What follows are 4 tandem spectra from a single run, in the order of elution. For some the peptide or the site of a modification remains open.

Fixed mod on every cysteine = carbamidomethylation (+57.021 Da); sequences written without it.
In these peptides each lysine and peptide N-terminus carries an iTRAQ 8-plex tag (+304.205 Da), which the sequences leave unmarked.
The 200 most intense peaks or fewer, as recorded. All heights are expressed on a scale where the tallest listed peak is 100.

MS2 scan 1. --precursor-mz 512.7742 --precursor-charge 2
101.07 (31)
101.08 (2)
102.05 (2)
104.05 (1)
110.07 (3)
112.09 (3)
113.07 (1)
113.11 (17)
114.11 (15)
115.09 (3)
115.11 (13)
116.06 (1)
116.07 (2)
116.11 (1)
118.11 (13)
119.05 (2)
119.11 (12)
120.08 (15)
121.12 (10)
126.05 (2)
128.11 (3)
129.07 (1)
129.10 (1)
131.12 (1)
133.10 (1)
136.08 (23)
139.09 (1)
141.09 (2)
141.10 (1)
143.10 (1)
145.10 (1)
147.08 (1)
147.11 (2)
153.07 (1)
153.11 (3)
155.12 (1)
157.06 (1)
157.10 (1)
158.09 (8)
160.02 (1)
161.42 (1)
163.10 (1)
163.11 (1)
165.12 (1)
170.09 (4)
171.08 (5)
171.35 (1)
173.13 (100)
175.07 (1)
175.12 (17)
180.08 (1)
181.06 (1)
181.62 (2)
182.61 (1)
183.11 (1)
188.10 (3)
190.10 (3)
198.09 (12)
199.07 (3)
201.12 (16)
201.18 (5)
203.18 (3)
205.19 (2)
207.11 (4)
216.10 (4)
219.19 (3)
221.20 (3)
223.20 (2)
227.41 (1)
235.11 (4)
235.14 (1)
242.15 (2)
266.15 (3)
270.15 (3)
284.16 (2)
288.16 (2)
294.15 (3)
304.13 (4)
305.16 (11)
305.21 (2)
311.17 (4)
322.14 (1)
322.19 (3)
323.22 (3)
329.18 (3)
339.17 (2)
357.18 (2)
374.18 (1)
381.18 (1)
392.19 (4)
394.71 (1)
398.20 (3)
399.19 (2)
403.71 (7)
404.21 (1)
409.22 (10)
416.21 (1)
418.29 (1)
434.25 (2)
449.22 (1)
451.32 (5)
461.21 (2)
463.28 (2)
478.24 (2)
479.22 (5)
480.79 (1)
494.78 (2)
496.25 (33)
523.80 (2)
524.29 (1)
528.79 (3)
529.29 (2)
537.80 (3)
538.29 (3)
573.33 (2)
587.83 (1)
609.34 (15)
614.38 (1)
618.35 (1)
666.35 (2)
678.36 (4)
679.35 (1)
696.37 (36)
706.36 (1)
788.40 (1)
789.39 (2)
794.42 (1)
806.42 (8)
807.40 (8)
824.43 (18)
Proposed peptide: none found
Neutral mass: 1023.534 Da

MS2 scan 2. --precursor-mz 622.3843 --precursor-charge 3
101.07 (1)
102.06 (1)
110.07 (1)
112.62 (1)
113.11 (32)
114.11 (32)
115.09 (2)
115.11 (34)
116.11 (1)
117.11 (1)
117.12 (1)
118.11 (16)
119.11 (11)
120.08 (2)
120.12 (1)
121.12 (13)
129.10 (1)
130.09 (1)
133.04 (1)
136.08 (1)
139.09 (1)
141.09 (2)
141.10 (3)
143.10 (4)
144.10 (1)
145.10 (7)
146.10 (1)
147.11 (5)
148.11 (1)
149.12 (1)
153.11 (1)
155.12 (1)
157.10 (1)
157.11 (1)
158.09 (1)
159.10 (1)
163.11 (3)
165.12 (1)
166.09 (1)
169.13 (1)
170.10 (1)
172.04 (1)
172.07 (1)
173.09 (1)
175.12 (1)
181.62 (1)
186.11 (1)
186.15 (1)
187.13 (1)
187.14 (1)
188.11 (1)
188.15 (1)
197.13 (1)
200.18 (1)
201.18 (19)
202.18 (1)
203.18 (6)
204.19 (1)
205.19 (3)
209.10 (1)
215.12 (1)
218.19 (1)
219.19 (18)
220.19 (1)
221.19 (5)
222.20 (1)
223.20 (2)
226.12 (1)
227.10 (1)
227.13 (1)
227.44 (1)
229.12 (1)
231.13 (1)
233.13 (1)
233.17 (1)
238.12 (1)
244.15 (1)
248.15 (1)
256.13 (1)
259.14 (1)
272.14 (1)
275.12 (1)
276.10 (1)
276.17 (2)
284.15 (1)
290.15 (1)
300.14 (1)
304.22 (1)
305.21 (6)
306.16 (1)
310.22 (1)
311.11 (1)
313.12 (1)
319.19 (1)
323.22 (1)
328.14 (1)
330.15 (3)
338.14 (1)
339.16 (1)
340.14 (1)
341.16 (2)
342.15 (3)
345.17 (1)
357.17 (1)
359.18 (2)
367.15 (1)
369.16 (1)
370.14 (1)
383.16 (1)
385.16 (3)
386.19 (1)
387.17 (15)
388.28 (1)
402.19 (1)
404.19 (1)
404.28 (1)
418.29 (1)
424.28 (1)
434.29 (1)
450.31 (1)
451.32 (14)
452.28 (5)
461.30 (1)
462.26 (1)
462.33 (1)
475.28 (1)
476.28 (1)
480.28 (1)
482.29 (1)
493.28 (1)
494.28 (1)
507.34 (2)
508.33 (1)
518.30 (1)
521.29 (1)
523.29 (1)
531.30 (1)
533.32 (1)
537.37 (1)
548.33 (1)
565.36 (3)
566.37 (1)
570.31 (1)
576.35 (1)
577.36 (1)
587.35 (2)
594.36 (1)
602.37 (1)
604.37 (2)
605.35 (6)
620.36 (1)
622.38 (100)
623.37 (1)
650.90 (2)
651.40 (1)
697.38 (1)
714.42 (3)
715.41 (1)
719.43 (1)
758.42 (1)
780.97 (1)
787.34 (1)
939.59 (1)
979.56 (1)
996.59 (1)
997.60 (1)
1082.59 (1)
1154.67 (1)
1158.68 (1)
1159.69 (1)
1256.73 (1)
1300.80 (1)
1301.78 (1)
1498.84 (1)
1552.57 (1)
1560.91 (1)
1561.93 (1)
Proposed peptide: FIPGKPVLETR (prob. 0.75); else other (prob. 0.25)
Neutral mass: 1864.131 Da
Ion assignments:
  102.06 imm. E
  113.11 tag reporter
  114.11 tag reporter
  115.11 tag reporter
  116.11 tag reporter
  117.11 tag reporter
  117.12 tag reporter
  118.11 tag reporter
  119.11 tag reporter
  120.12 tag reporter
  121.12 tag reporter
  158.09 y1-NH3
  175.12 y1
  259.14 y2-NH3
  276.17 y2
  424.28 a1
  452.28 b1
  518.30 y4
  537.37 a2
  565.36 b2
  566.37 b2 13C
  602.37 y8++
  650.90 y9++
  651.40 y9++ 13C
  697.38 y6-NH3
  714.42 y6
  715.41 y6 13C
  719.43 b4
  1300.80 y9

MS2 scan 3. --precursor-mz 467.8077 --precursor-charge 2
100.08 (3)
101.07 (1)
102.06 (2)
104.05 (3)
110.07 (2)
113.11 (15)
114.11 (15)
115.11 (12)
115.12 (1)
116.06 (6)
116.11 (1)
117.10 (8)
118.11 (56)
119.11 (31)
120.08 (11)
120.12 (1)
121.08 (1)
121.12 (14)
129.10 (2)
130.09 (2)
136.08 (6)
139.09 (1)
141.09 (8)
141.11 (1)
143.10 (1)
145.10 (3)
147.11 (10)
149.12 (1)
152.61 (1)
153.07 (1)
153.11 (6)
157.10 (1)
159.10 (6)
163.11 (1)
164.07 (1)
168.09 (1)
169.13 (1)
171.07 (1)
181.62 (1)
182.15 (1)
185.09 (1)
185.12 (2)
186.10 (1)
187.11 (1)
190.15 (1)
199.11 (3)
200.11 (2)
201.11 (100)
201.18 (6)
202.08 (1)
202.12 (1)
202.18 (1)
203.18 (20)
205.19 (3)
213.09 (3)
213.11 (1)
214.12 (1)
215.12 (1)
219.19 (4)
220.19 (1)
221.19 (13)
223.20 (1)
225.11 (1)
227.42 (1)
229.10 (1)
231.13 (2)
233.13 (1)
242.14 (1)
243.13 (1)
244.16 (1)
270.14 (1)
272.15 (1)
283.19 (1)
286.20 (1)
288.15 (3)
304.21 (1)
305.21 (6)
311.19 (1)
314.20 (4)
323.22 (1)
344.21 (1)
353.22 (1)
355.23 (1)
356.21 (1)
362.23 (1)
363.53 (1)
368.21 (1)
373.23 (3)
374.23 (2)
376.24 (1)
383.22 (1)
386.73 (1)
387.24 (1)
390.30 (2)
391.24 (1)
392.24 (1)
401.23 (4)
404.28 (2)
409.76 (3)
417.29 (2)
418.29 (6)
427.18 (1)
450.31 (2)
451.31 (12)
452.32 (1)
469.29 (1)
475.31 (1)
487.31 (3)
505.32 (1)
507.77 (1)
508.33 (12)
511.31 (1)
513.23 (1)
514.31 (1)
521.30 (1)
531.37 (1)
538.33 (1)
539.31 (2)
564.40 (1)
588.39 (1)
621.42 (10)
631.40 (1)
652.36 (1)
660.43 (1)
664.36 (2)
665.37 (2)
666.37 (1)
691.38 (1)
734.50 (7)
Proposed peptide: no confident match
Neutral mass: 933.601 Da

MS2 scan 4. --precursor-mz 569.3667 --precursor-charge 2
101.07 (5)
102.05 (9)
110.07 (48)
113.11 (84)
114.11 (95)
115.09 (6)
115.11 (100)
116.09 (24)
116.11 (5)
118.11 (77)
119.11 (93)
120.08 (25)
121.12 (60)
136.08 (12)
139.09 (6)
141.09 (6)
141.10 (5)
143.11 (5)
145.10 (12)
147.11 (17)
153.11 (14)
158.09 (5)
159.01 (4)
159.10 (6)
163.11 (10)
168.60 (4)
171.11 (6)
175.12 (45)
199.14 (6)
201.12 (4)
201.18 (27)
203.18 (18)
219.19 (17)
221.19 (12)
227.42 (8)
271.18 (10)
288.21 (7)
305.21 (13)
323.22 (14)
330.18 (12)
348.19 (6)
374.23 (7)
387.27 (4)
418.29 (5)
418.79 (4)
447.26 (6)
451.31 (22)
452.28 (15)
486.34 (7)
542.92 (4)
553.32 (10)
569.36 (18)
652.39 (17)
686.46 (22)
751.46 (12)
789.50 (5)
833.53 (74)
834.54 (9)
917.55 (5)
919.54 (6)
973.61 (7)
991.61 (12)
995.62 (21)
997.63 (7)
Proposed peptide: FTVVVLR (prob. 0.80); else other (prob. 0.20)
Neutral mass: 1136.719 Da
Ion assignments:
  113.11 tag reporter
  114.11 tag reporter
  115.11 tag reporter
  116.11 tag reporter
  118.11 tag reporter
  119.11 tag reporter
  121.12 tag reporter
  158.09 y1-NH3
  175.12 y1
  271.18 y2-NH3
  288.21 y2
  387.27 y3
  452.28 b1
  486.34 y4
  553.32 b2
  652.39 b3
  686.46 y6
  751.46 b4

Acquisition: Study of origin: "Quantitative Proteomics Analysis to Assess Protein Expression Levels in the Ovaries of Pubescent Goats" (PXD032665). The sample under study is from Capra hircus. The digest was prepared with trypsin. Data acquired on Q Exactive HF.